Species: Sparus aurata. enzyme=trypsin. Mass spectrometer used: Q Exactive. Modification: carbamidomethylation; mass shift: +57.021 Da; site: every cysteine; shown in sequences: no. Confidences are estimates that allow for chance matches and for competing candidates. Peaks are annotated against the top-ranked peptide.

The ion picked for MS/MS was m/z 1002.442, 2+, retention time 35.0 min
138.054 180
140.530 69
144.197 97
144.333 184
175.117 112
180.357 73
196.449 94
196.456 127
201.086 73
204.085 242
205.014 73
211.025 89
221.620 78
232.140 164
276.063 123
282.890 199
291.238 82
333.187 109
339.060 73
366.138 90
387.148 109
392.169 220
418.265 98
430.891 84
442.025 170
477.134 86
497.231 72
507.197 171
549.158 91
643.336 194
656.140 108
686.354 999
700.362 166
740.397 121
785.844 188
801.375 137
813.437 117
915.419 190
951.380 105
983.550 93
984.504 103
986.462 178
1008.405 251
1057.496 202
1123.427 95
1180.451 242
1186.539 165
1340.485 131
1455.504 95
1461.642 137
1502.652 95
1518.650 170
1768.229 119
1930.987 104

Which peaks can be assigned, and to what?
y1 175.117
y2 232.140
y3 333.187
y7 686.354
y8 801.375
y9 915.419
y10 986.462
y11 1057.496
y12 1186.539
y15 1461.642
y16 1518.650
internal GAEE 387.148

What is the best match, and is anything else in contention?
VGAEEGGSMEAANDPGQATGR - secure

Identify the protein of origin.
Arkadia (rnf111) N-terminal like PKA signaling regulator 2n (ARK2N, A0A671TM29), residues 137 to 157.

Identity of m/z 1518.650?
mz=1518.650; ion=y16; description=the last 16 residues (GGSMEAANDPGQATGR), charge 1+

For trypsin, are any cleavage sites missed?
Zero.

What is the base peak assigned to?
The peak at m/z 686.354 belongs to y7, i.e. the last 7 residues (PGQATGR), charge 1+.